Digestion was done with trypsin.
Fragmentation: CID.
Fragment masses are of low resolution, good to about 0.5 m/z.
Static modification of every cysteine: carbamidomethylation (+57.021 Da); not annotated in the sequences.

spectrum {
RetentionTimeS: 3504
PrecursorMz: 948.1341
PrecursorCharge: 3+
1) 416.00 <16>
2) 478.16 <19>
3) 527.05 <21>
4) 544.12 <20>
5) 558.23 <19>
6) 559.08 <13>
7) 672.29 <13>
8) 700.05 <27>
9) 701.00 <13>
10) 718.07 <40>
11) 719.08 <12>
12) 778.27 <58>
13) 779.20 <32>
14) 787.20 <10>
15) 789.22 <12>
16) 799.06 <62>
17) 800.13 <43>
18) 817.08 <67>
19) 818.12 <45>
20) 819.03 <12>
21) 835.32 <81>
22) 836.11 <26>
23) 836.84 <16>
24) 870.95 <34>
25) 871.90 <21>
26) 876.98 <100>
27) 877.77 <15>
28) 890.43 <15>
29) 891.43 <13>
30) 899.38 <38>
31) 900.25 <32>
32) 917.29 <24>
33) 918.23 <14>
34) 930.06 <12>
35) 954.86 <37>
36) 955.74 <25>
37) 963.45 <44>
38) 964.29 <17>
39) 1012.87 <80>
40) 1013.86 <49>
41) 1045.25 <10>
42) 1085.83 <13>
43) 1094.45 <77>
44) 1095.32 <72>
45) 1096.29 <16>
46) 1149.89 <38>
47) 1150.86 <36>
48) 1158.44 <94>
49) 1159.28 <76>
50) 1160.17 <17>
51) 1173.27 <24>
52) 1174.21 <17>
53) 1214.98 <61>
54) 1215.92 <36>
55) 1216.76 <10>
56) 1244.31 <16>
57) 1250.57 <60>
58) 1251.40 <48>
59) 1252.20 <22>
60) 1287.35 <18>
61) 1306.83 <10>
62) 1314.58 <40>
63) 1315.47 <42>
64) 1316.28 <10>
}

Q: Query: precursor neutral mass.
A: First m/z − 1.00728, then × 3: 2841.380 Da.

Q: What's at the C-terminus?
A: The residue is lysine (K).

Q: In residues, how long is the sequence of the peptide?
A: A total of 25 residues.

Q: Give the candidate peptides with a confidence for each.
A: {"TLQALQYVQQNPDEVCPAGWKPGDK": "99%"}

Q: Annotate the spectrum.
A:
mz,ion
416.00,y(4)
544.12,y(5)
787.20,y(7)
558.23,y(10)^2
672.29,y(12)^2
778.27,y(14)^2
835.32,y(15)^2
899.38,y(16)^2
963.45,y(17)^2
1012.87,y(18)^2
1094.45,y(19)^2
1158.44,y(20)^2
1214.98,y(21)^2
1250.57,y(22)^2
1314.58,y(23)^2
876.98,y(23)^3

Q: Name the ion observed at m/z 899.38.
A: You are looking at y(16)^2 at m/z 899.38, which corresponds to the last 16 residues (QNPDEVCPAGWKPGDK), charge 2+.